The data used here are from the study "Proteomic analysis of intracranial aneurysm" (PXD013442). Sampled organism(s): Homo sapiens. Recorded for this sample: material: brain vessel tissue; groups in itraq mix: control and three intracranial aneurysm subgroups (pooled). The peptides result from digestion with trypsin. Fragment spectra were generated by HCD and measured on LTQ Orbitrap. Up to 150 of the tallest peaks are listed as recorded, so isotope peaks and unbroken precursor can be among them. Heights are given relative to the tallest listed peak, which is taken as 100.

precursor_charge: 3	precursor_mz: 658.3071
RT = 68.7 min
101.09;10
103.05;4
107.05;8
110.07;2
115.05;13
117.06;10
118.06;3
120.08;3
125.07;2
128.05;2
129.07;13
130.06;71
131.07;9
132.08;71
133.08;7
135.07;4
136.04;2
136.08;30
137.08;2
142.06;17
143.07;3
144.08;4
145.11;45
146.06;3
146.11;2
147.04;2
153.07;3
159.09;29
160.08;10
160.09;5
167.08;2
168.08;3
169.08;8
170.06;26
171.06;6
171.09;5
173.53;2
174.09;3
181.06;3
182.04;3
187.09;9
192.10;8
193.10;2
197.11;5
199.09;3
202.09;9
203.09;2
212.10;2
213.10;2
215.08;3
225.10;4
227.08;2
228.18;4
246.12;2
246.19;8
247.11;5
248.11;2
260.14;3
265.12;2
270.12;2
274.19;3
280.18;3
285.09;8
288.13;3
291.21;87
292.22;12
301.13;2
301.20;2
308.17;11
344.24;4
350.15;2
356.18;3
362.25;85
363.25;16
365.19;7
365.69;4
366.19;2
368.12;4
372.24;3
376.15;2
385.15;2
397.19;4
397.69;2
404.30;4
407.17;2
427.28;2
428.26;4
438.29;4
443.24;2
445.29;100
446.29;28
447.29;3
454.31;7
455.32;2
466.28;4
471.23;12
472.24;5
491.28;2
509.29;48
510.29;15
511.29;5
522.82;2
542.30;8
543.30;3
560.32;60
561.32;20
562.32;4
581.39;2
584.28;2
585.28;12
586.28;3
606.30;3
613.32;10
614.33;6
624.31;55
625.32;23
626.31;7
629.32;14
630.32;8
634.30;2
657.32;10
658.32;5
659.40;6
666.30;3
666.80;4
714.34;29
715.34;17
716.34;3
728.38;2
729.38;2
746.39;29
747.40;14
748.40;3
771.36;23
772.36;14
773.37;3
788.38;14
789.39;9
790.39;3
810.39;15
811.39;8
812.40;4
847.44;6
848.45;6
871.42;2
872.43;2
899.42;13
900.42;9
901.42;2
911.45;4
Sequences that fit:
1. (itraq4)-YYWGGQYTWDM(ox)AK(itraq4) (99%)
Modified residues: an iTRAQ 4-plex tag on the N-terminus, oxidation on M11 and an iTRAQ 4-plex tag on K13
Theoretical neutral mass: 1971.9069 Da
Precursor mass error: -3.8 ppm
Share of listed intensity explained: 62%
Bond coverage: 11 of 12
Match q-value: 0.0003
From protein: Fibrinogen beta chain (FGB, P02675)
Assigned peaks:
445.29 → y3-CH4SO
291.21 → y1
362.25 → y2
560.32 → y4-CH4SO
624.31 → y4
509.29 → y3
145.11 → whole tag
136.08 → imm. Y
159.09 → imm. W
714.34 → b4
746.39 → y5-CH4SO
446.29 → y3-CH4SO isotope
625.32 → y4 isotope
771.36 → b5
561.32 → y4-CH4SO isotope
715.34 → b4 isotope
363.25 → y2 isotope
810.39 → y5
510.29 → y3 isotope
747.40 → y5-CH4SO isotope
772.36 → b5 isotope
629.32 → a3
899.42 → b6
471.23 → b2
292.22 → y1 isotope
308.17 → b1
900.42 → b6 isotope
811.39 → y5 isotope
630.32 → a3 isotope
626.31 → y4 2nd isotope
848.45 → y6-CH4SO isotope
847.44 → y6-CH4SO
472.24 → b2 isotope
160.09 → imm. W isotope
812.40 → y5 2nd isotope
911.45 → y6
562.32 → y4-CH4SO 2nd isotope
344.24 → y2-H2O
397.19 → y5-NH3++
716.34 → b4 2nd isotope
274.19 → y1-NH3
773.37 → b5 2nd isotope
606.30 → y4-H2O
280.18 → a1
447.29 → y3-CH4SO 2nd isotope
748.40 → y5-CH4SO 2nd isotope
443.24 → a2
871.42 → a6
137.08 → imm. Y isotope
901.42 → b6 2nd isotope
872.43 → a6 isotope
397.69 → y5-NH3++ isotope
407.17 → YWG internal
301.13 → WGG internal
146.11 → whole tag isotope
491.28 → y3-H2O